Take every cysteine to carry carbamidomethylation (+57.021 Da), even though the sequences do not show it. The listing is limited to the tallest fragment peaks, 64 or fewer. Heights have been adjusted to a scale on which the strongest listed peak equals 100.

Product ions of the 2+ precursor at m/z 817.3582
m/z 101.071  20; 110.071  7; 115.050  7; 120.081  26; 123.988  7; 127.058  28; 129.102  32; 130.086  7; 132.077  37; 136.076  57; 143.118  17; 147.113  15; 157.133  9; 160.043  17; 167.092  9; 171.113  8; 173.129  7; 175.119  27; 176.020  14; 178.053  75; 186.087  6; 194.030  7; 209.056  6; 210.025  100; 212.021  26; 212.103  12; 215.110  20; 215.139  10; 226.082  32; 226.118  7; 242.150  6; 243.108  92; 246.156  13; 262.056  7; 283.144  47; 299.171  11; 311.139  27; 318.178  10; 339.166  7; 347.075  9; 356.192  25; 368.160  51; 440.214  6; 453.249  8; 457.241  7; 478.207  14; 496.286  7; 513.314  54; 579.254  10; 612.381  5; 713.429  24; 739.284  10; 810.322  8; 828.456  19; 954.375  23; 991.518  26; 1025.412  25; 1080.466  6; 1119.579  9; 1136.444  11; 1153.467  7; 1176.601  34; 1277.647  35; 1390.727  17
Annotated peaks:
147.11,y1+ +K
318.18,y3+ +GN
478.21,y4+ +C
579.25,y5+ +T
739.28,y6+ +C
810.32,y7+ +A
954.38,y9+ +GS
1025.41,y10+ +A
1153.47,y11+ +Q
311.14,b2+ +YF
368.16,b3+ +G
129.10,y1-H2O+
130.09,y1-NH3+
1136.44,y11-NH3+
283.14,a2+
299.17,internal GLQ
101.07,Imm-Q
120.08,Imm-F
136.08,Imm-Y
Interpretation: YFGLQAGSACTCGNK
Assignment confidence: almost certain, 99%
Lower-ranked matches: none found
Precursor error: -0.4 ppm
Intensity explained: 31%
Bonds covered: 11 of 14
Precursor neutral mass: 1632.702 Da

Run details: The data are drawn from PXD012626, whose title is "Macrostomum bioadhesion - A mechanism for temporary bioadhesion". The sample was prepared from Macrostomum lignano. The sample: strain: DV1; material: adhesive footprints. The proteins underwent trypsin digestion. Measured on Q Exactive (HCD).